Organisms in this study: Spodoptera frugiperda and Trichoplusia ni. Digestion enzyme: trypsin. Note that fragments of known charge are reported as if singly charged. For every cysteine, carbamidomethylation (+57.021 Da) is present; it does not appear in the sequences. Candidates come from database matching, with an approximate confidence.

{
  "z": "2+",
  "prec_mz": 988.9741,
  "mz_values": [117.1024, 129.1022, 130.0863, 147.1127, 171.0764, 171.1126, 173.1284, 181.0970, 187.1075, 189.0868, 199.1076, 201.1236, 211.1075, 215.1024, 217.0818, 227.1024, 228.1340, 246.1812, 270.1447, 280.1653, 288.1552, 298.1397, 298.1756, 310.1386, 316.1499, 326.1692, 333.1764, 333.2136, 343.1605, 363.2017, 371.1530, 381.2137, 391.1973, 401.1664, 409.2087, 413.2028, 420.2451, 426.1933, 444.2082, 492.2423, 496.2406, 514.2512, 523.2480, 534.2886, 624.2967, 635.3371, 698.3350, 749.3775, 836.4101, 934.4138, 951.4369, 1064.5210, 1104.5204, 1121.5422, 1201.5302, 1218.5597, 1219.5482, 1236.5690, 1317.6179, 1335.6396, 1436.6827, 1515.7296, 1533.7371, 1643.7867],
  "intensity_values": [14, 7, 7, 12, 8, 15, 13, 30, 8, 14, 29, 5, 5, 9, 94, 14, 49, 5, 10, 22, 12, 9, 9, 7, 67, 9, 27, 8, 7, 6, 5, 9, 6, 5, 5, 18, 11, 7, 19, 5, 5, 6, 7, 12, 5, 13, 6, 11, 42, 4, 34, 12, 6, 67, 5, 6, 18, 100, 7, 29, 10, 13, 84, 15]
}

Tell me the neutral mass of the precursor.
Neutral mass: 1975.934 Da; formula: (m/z − 1.00728) × 2.

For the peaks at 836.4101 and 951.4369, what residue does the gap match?
Here the gap is 115.0268, a match for aspartate (D) with its residue mass of 115.0269.

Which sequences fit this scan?
TDVQPTVN(+0.98)GIDSNTNSSVK, near certain

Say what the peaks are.
- y1, 147.1127
- y2, 246.1812
- y3, 333.2136
- y4, 420.2451
- y5, 534.2886
- y6, 635.3371
- y7, 749.3775
- y8, 836.4101
- y9, 951.4369
- y10, 1064.5210
- y11, 1121.5422
- y12, 1236.5690
- y13, 1335.6396
- y14, 1436.6827
- y15, 1533.7371
- b2, 217.0818
- b3, 316.1499
- b4, 444.2082
- y1-H2O, 129.1022
- y1-NH3, 130.0863
- y9-NH3, 934.4138
- y11-NH3, 1104.5204
- y12-H2O, 1218.5597
- y12-NH3, 1219.5482
- y13-H2O, 1317.6179
- y15-H2O, 1515.7296
- y16-H2O, 1643.7867
- b3-H2O, 298.1397
- b4-H2O, 426.1933
- b5-H2O, 523.2480
- b6-H2O, 624.2967
- a2, 189.0868
- a3, 288.1552
- internal-GI, 171.1126
- internal-TV-CO, 173.1284
- internal-PT-H2O, 181.0970
- internal-SV, 187.1075
- internal-PT, 199.1076
- internal-TV, 201.1236
- internal-DV, 215.1024
- internal-VQ, 228.1340
- internal-PTV-H2O, 280.1653
- internal-PTV, 298.1756
- internal-DVQ, 343.1605
- internal-N(+0.98)GID, 401.1664
- internal-PTVN(+0.98), 413.2028

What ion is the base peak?
The ion at m/z 1236.5690 is y12, corresponding to the last 12 residues (NGIDSNTNSSVK), charge 1+.

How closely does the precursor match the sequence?
Compared with the calculated m/z (988.9740), the error amounts to +0.1 ppm.